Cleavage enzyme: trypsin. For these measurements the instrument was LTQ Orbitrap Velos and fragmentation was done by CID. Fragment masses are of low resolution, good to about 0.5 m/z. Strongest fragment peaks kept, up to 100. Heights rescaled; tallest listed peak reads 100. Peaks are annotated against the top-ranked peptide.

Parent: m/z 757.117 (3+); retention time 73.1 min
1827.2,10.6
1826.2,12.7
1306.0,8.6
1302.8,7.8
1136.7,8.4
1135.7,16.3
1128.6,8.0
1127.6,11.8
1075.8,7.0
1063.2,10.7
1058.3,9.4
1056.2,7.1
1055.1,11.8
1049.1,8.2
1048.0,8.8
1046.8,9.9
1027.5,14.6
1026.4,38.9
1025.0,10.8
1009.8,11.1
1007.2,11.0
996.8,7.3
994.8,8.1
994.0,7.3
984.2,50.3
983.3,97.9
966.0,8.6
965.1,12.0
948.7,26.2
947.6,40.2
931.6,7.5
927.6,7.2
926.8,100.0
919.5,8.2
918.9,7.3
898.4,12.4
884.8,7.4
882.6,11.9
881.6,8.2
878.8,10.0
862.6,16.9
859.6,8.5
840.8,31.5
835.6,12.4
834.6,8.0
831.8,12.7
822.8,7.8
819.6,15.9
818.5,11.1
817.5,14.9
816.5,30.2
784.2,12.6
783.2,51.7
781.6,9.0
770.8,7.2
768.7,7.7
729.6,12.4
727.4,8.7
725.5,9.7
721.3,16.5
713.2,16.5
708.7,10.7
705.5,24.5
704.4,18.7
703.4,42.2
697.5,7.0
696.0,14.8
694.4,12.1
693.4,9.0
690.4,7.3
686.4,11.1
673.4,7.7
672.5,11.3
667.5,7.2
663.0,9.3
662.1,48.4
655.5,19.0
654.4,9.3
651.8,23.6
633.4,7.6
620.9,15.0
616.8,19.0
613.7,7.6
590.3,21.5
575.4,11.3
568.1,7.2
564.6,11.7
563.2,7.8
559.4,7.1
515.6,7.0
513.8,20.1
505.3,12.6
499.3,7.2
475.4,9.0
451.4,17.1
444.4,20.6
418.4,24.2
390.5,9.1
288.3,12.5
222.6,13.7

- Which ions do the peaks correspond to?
  288.3 -> y2, 444.4 -> y3, 559.4 -> y4, 672.5 -> y5, 563.2 -> y9(2+), 613.7 -> y10(2+), 662.1 -> y11(2+), 783.2 -> y13(2+), 840.8 -> y14(2+), 898.4 -> y15(2+), 926.8 -> y16(2+), 418.4 -> b1, 475.4 -> b2, 705.5 -> b4, 947.6 -> b6, 686.4 -> b10(2+), 1826.2 -> b14, 655.5 -> y5-NH3, 768.7 -> y6-NH3, 994.8 -> y8-NH3, 1306.0 -> y11-NH3, 831.8 -> y14-H2O(2+), 564.6 -> b8-H2O(2+), 620.9 -> b9-H2O(2+), 390.5 -> a1, 948.7 -> b6 M+1, 1827.2 -> b14 M+1

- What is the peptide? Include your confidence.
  {"(itraq8)-LGDDLEPTLLLLLDRLR": "99%"}

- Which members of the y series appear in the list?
  y2, y3, y4, y5, y9, y10, y11, y13, y14, y15 and y16.

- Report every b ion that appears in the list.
  b1, b2, b4, b6, b10 and b14.